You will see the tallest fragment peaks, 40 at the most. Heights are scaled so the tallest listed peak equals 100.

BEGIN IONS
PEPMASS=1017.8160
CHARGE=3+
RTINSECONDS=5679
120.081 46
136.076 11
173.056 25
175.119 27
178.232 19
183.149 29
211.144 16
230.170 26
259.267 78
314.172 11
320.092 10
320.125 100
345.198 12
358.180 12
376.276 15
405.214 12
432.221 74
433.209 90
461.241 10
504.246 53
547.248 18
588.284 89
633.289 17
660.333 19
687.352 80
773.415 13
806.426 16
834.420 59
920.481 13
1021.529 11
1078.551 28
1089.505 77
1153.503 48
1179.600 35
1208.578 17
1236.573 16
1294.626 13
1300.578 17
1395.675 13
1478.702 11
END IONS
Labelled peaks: 175.119 y1 +R, 432.221 y4 +GAE, 345.198 b1 +[+229.1629]-D, 588.284 b3 +QD, 687.352 b4 +V, 834.420 b5 +F, 1153.503 b8 +M[+15.9949]GD, 1300.578 b9 +F, 1089.505 b8-64, 1236.573 b9-64, 806.426 a5, 320.092 internal-M[+15.9949]GD, 320.125 internal-GDF, 358.180 internal-PIM[+15.9949], 120.081 imm. F, 230.170 cleaved tag
Assignment: [+229.1629]-DQDVFM[+15.9949]GDFPIM[+15.9949]TDTGTFIINGAER
Estimated confidence: 90%
Molecular formula: C130[13C]4H204N31[15N]O45S2
Mass error: +1.9 ppm
Intensity explained: 55%
Bond coverage: 8 of 24
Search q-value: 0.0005
Source protein: DNA-directed RNA polymerase subunit beta (rpoB, P37870)
Species: Bacillus subtilis
Measured neutral mass: 3050.426 Da
Residues whose order the peaks leave open: Q2-D3, M6-D8, P10-N21, G22-E24

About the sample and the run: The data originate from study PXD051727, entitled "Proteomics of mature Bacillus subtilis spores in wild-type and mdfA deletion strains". The sample under study is from Bacillus subtilis PY79. Experimental condition: strain: PY79; material: mature spores; extract: high pH reversed-phase peptide fraction; fraction: 2. Proteins were digested with trypsin. The measurements were made on Orbitrap Fusion.